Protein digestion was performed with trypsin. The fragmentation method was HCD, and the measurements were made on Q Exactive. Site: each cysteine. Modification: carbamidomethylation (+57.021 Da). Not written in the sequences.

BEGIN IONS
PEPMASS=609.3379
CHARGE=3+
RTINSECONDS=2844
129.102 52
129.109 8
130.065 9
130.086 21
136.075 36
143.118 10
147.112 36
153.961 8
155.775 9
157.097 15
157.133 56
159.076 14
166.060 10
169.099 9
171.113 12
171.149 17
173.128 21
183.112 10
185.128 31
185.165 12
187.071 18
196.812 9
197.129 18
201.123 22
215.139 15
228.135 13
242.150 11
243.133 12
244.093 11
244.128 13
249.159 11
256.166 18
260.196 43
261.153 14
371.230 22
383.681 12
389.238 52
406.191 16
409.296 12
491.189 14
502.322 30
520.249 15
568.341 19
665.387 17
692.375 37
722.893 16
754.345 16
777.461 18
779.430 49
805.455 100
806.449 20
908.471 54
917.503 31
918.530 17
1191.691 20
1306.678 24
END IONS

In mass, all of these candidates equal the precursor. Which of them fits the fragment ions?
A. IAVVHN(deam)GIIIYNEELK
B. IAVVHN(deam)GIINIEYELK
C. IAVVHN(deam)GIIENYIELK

Selected: C, IAVVHN(deam)GIIENYIELK. b and y ions with a match: 9 for A, 9 for B and 12 for C.

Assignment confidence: 0.95
Peak assignments:
y1: 147.112
y2: 260.196
y3: 389.238
y4: 502.322
y5: 665.387
y6: 779.430
y7: 908.471
y11: 1306.678
b2: 185.128
b7: 692.375
b8: 805.455
b9: 918.530
y1-H2O: 129.102
y1-NH3: 130.086
y3-H2O: 371.230
a2: 157.133
a8: 777.461
int(AV-CO): 143.118
int(AV): 171.113
int(IE-CO): 215.139
int(IE): 243.133
int(EN): 244.093
immonium Y: 136.075